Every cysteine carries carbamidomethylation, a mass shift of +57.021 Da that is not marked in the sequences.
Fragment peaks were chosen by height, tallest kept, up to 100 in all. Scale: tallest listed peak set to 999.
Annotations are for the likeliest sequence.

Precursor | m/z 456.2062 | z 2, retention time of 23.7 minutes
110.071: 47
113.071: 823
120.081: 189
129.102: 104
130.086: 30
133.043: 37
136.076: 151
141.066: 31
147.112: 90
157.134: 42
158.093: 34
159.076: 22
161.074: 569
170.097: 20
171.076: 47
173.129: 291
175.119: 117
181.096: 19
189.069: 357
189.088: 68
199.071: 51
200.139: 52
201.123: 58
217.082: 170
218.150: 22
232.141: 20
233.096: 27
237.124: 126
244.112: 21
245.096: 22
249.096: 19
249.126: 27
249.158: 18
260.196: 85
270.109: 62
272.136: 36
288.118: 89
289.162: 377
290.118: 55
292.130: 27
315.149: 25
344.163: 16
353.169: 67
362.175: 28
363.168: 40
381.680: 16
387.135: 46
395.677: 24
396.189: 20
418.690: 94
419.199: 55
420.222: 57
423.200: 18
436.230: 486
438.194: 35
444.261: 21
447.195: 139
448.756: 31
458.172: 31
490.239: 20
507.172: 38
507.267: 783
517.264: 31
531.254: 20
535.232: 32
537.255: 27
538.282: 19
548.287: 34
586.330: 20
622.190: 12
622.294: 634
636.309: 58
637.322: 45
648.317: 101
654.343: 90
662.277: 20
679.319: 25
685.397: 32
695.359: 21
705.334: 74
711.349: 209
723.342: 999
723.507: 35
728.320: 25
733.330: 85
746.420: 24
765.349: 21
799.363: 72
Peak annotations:
y1 +R	175.119
y2 +G	232.141
y3 +G	289.162
y4 +F	436.230
y5 +A	507.267
y6 +D	622.294
y7 +T	723.342
y7++	362.175
b2 +GM	189.069
b3 +T	290.118
y1-NH3	158.093
y3-NH3	272.136
y4-NH3	419.199
y5-NH3	490.239
y7-H2O	705.334
y7-H2O++	353.169
y8-H2O++	418.690
b4-H2O	387.135
b5-H2O	458.172
a2	161.074
parent-H2O++	447.195
internal-TD-CO	189.088
internal-TD-H2O	199.071
internal-TD	217.082
internal-MT	233.096
internal-TDA-H2O	270.109
internal-TDA	288.118
Imm-F	120.081
Rank 1: GMTDAFGGR - 99%
PTMs: none
Molecular formula: C37H58N12O13S
Share of listed intensity explained: 61%
Cleavages seen: 7 of 8
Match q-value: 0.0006
Observed mass: 910.398 Da
Specificity: one end was not made by the enzyme
Residues whose order the peaks leave open: G1-M2

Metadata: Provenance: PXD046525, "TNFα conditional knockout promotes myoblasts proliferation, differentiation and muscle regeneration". The biological source of the sample is Mus musculus. Sample details: material: primary myoblasts; genotype: floxed control (Tnf flox); time: 2 days differentiation; extract: cytoplasmic protein fraction. Proteolysis: trypsin. Acquisition: HCD on Orbitrap Exploris 480.